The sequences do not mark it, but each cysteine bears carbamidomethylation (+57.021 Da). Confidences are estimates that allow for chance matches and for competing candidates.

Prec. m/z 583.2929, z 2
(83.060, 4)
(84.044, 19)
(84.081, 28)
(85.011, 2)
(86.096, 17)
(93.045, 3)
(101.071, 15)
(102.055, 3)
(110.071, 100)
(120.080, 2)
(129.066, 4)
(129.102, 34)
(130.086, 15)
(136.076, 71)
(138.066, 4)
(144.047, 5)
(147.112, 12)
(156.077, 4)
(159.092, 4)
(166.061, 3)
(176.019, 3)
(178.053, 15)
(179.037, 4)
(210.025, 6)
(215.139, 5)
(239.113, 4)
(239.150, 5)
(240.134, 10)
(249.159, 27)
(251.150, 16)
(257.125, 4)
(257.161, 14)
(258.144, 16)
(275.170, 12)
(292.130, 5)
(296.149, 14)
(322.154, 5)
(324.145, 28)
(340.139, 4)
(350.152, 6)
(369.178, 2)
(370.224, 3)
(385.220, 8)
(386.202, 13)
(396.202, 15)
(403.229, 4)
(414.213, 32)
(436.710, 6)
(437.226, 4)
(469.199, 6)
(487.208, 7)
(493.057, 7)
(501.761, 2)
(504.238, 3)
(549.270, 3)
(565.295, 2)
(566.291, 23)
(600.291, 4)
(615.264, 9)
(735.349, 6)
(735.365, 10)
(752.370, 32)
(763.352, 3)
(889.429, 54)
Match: YLHWYQQK
Posterior probability: 99%
Alternatives: none
Monoisotopic mass: 1164.5716 Da
Mass error: -0.3 ppm
Precursor neutral mass: 1164.571 Da
Specificity: one end was not made by the enzyme
Ion assignments: Q-NH3 immonium = 84.044, K-NH3 immonium = 84.081, L/I immonium = 86.096, Q immonium = 101.071, H immonium = 110.071, y1-H2O = 129.102, y1-NH3 = 130.086, Y immonium = 136.076, y1 = 147.112, W immonium = 159.092, a2 = 249.159, internal LH = 251.150, internal QQ = 257.125, y2-H2O = 257.161, y2-NH3 = 258.144, y2 = 275.170, internal YQ = 292.130, internal HW-CO = 296.149, internal WY-CO = 322.154, internal HW = 324.145, internal WY = 350.152, y3-H2O = 385.220, y3-NH3 = 386.202, b3-H2O = 396.202, y3 = 403.229, b3 = 414.213, internal LHW = 437.226, internal HWY = 487.208, y7++ = 501.761, y4-NH3 = 549.270, y4 = 566.291, b4 = 600.291, internal HWYQ = 615.264, y5-NH3 = 735.349, y5 = 752.370, b5 = 763.352, y6 = 889.429

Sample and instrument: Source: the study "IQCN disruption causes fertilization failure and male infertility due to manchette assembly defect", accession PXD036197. Sampled organism(s): Mus musculus. Experimental condition: strain: C57BL/6J; material: testis; time: 8 weeks of age; extract: calmodulin immunoprecipitation eluate. Peptides were produced with trypsin as the protease. Instrument | Q Exactive HF. Note that fragments of known charge are reported as if singly charged.